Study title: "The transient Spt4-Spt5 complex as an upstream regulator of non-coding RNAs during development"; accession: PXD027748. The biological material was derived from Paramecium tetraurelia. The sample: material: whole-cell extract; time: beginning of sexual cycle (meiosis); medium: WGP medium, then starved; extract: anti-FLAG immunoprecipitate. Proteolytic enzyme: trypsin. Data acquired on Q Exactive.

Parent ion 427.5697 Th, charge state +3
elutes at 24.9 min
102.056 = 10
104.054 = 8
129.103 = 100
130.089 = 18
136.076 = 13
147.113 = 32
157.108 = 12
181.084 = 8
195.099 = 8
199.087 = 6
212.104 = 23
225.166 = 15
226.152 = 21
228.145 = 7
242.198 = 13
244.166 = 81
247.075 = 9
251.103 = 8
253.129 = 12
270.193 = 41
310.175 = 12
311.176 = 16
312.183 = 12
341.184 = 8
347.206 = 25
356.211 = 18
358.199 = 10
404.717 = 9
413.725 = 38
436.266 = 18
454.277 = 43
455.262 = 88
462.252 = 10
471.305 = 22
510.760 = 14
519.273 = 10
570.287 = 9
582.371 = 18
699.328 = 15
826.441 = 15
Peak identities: 147.113 [y1], 244.166 [y2], 455.262 [y4], 570.287 [y5], 699.328 [y6], 270.193 [b2], 454.277 [b4], 582.371 [b5], 356.211 [b6++], 826.441 [b7], 413.725 [b7++], 462.252 [b8++], 519.273 [b9++], 129.103 [y1-H2O], 341.184 [y3-NH3], 436.266 [b4-H2O], 347.206 [b6-H2O++], 404.717 [b7-H2O++], 510.760 [b9-NH3++], 242.198 [a2], 212.104 [int PN], 102.056 [Imm-E]
Proposed peptide: RLPSKEDPNPK
Estimated confidence: 99%
Also possible: -
PTMs: none | Formula: C55H93N17O18 | Calculated mass: 1279.6884 Da | Precursor error: -0.9 ppm | Observed mass: 1279.687 Da | Residues whose order the peaks leave open: R1-L2, P3-S4